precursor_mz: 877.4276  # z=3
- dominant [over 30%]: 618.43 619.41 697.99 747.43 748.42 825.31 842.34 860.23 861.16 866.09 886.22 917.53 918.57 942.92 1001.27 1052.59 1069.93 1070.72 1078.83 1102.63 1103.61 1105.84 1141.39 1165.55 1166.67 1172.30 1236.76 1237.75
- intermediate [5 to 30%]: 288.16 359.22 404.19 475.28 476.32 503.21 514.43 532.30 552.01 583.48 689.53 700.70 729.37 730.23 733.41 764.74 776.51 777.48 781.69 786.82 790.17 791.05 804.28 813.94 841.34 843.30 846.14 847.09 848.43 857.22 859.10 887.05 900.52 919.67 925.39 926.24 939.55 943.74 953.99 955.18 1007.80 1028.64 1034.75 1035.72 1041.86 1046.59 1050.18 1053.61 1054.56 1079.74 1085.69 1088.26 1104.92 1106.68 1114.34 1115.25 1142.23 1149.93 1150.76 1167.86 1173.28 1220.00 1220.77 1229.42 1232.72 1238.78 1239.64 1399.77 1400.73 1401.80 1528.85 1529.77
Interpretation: FGGAAAGPFYLLAYEGQGLEDNTLR (confident)
Mods: none | Calculated mass: 2629.2813 Da | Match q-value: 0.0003 | Organism: Chlamydomonas reinhardtii | Measured neutral mass: 2629.261 Da
Labelled peaks:
y2+: 288.16
y4+: 503.21
y5+: 618.43
y6+: 747.43
y8+: 917.53
y10+: 1102.63
y10++: 552.01
y12++: 697.99
y13++: 733.41
y14++: 790.17
y18++: 1050.18
y19++: 1078.83
y20++: 1114.34
y21++: 1149.93
b5+: 404.19
b6+: 475.28
b7+: 532.30
b9+: 776.51
b10+: 939.55
b11+: 1052.59
b12+: 1165.55
b12++: 583.48
b13+: 1236.76
b14+: 1399.77
b14++: 700.70
b15+: 1528.85
b18++: 886.22
b19++: 942.92
b23++: 1172.30
y6-H2O+: 729.37
y8-NH3+: 900.52
b17-H2O++: 848.43
y6+ M+1: 748.42
y8+ M+1: 918.57
b11+ M+1: 1053.61
y10+ M+1: 1103.61
b12+ M+1: 1166.67
b13+ M+1: 1237.75
b14+ M+1: 1400.73

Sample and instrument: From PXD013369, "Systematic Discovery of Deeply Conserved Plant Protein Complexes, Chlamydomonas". Biological source: Chlamydomonas reinhardtii. Sample conditions: run type: fraction series; strain: UTEX 2337 (cell wall-less); material: whole cells; extract: nuclear extract (CelLytic PN kit); method: size exclusion fractionation (BioSep-SEC-s4000), Orbitrap Fusion; fraction: 34. Proteins were subjected to digestion with trypsin. Expect fragment mass errors of up to 0.5 m/z.